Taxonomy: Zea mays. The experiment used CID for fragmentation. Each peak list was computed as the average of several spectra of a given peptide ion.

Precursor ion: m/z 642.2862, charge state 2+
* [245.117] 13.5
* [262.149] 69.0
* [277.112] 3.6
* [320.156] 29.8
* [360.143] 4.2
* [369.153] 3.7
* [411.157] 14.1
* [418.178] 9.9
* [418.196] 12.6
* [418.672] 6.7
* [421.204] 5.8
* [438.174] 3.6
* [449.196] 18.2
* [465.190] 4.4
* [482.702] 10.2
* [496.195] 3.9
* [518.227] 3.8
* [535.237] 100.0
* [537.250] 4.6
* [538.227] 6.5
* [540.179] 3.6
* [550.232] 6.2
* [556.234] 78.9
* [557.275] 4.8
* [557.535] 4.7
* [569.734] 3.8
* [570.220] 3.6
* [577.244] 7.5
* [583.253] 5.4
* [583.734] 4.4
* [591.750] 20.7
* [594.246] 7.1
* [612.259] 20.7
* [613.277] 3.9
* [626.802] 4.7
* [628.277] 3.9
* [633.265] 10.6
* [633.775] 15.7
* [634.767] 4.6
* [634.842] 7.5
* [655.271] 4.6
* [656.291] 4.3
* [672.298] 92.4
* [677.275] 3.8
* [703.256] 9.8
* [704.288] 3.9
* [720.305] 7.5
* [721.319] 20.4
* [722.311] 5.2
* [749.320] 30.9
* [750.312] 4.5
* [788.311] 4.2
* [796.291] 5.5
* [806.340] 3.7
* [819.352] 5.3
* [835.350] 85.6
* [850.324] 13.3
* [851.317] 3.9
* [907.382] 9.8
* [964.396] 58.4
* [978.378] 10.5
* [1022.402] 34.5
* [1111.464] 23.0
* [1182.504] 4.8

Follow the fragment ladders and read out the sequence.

The precursor ion at m/z 642.2862 carries charge 2+, so its neutral mass is 1282.558 Da.

The y-ion series, read from the C-terminus, with a start of 19.018 (water plus a proton):
y2 262.149: +243.131 = a gap consistent with D + K, or R + S
y 535.237: +273.088 = residues left unassigned
y 672.298: +137.061 = H
y 835.350: +163.052 = Y
y 964.396: +129.046 = E
y 1111.464: +147.068 = F
y 1182.504: +71.040 = A
From the end of the y ladder to the whole peptide (MH+): 101.06 = T

b-ion series, N-terminus onward, starting at 1.007 (a proton):
b 320.156: +319.149 = a gap consistent with R + Y
b 449.196: +129.040 = E
b 612.259: +163.063 = Y
b 749.320: +137.061 = H
b 806.340: +57.020 = G
b 907.382: +101.042 = T
b 1022.402: +115.020 = D
How far from the last b ion to MH+ minus water? 243.15 = a gap consistent with R + S

Partial sequence: TAFEYHGTD{243.131}.

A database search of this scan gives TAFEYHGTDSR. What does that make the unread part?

243.131 Da is SR, whose residues add up to 243.133.
Its calculated mass is 1282.558 Da, and the precursor gives 1282.558.

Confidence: firm
Peak labels:
245.117,y2-NH3
262.149,y2
277.112,FE internal
320.156,b3
360.143,y3-NH3
411.157,HGTD internal
418.178,y7²⁺
418.672,y7²⁺ M+1
421.204,a4
449.196,b4
482.702,y8²⁺
535.237,y5
556.234,y9²⁺
583.253,y10-NH3²⁺
591.750,y10²⁺
594.246,b5-H2O
612.259,b5
633.265,prec-H2O²⁺
633.775,prec-NH3²⁺
655.271,y6-NH3
672.298,y6
721.319,a6
722.311,a6 M+1
749.320,b6
750.312,b6 M+1
788.311,b7-H2O
806.340,b7
835.350,y7
907.382,b8
964.396,y8
1022.402,b9
1111.464,y9
1182.504,y10